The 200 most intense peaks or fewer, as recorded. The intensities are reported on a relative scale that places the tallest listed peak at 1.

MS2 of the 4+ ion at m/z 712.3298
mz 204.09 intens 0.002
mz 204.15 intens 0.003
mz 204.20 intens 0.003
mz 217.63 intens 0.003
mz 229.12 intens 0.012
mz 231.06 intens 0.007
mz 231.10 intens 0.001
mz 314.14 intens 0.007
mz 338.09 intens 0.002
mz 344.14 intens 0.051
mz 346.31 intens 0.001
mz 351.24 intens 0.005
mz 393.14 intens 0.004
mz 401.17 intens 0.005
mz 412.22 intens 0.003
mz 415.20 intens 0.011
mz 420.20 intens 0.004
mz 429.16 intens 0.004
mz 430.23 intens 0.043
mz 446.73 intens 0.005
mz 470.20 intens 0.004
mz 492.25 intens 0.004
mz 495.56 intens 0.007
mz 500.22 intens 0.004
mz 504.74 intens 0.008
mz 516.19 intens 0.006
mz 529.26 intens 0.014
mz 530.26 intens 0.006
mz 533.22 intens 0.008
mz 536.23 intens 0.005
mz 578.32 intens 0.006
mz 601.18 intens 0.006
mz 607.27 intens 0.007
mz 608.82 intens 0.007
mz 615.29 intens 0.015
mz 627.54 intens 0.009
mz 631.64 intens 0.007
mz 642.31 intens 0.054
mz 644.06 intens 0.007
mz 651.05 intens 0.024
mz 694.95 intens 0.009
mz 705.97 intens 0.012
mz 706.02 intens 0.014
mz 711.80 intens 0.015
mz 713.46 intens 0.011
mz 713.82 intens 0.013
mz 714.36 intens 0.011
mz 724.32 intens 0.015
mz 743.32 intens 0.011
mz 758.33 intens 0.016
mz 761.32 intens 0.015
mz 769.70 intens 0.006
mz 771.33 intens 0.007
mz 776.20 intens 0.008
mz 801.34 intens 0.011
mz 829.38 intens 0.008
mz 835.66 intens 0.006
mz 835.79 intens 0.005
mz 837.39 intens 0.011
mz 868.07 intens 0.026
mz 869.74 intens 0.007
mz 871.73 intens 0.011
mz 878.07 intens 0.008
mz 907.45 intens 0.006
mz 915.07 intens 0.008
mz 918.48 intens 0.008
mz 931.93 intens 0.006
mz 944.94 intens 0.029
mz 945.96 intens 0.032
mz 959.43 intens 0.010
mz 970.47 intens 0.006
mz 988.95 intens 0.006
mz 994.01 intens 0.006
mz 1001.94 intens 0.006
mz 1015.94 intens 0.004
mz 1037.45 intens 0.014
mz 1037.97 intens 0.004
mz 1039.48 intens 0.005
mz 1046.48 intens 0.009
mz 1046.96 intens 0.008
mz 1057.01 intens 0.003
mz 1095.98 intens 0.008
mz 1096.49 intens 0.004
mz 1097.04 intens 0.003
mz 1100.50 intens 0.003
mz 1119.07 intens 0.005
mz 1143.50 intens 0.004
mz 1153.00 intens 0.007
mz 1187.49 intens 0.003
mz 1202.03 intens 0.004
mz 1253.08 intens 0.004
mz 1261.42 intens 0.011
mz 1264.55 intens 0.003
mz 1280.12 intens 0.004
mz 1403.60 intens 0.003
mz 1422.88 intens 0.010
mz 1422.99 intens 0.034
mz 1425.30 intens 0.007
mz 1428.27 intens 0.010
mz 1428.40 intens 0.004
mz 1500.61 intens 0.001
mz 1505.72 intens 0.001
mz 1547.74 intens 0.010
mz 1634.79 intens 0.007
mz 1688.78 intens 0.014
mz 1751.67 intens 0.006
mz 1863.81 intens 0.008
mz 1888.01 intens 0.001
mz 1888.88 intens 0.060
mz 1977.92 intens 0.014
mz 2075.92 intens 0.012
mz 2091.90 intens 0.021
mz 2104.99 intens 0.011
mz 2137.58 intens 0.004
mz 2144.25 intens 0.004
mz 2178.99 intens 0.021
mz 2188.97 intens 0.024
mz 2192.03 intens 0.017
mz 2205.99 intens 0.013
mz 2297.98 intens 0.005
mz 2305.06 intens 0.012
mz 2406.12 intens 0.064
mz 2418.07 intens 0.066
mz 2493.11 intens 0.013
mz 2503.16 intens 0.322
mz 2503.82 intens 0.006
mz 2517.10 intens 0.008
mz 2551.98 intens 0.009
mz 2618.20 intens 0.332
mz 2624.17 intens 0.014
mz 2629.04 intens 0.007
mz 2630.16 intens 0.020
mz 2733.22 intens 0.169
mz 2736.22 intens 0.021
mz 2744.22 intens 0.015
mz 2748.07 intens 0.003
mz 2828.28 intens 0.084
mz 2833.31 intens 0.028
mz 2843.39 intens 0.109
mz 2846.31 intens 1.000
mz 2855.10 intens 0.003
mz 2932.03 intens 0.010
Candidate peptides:
#1 IDDPTDSK(+86.04)PEDWDKPEHIPDPDAK - tentative
Fragment assignments: b2 229.12 | internal-DD 231.06 | b3 344.14 | internal-PTDS 401.17 | y4-18 412.22 | internal-DDPT 429.16 | y4 430.23 | y8^2+ 446.73 | internal-PTDSK(+86.04) 615.29 | y6 642.31 | b12^2+ 743.32 | internal-PEDWDK 771.33 | y16^2+ 944.94 | b17-18^2+ 1037.45 | b17^2+ 1046.48 | y13 1547.74 | y16 1888.88 | b17 2091.90 | y19 2305.06 | y20 2406.12 | y21 2503.16 | y22 2618.20 | y23 2733.22 | parent 2846.31

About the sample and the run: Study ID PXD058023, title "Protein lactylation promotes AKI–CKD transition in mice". Source species: Mus musculus. Protein digestion was performed with trypsin. The instrument in this experiment was timsTOF Pro. Multiply charged fragments may be listed at their singly charged m/z, since the data were charge-deconvoluted.